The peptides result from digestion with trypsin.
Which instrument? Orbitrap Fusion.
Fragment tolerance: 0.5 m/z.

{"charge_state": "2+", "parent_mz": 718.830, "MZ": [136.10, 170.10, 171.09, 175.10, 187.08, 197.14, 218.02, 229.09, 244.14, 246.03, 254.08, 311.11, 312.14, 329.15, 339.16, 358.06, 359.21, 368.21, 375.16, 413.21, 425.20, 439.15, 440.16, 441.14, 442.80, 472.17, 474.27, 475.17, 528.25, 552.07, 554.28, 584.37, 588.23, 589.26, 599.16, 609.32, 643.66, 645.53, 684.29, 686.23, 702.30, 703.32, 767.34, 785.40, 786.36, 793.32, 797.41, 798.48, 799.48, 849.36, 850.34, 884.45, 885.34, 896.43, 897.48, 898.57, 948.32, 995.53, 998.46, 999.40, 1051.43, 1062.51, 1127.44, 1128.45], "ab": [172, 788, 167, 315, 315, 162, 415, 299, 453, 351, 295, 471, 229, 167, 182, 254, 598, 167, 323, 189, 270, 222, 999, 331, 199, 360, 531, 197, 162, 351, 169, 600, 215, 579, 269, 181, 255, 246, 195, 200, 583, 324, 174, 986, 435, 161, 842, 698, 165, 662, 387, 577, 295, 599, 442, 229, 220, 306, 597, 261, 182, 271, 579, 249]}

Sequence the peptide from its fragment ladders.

For the precursor at m/z 718.830 in charge state 2+, the neutral mass is 1435.645 Da.

Take water plus a proton (19.018) as the start and read the y series from the C-terminus:
y1 175.10: +156.08 = R
y3 359.21: +184.11 = a gap, perhaps A + L/I, or P + S
y4 474.27: +115.06 = D
y5 589.26: +114.99 = D
y6 702.30: +113.04 = L/I
y7 849.36: +147.06 = possibly F, or M(+15.99)
y8 948.32: +98.96 = V
y9 1062.51: +114.19 = N
From the last y ion up to MH+: 374.14 = a stretch of undetermined residues

b ions read from the N-terminal end; the starting point is a proton (1.007):
b2 246.03: +245.02 = a gap, perhaps M + N
b3 375.16: +129.13 = E
b5 588.23: +213.07 = a gap, perhaps G + R, or N + V

That gives {245.02}ENV{147.06}LDD{184.11}R; these steps do not settle the rest. I and L are not distinguished.

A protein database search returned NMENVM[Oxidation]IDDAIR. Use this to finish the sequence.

The gap of 245.02 is NM, calculated 245.083.
The gap of 147.06 is M[Oxidation], calculated 147.035.
The gap of 184.11 is AI, calculated 184.121.
Calculated mass 1435.644 Da; observed 1435.645 Da.

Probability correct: 99%
Identified fragments: y1 175.10, a2 218.02, b2-NH3 229.09, b2 246.03, b3-NH3 358.06, y3 359.21, b3 375.16, y7++ 425.20, y4 474.27, y4 13C 475.17, b5 588.23, y5 589.26, y6-H2O 684.29, y6 702.30, y6 13C 703.32, y7 849.36, y7 13C 850.34, y8 948.32, y9 1062.51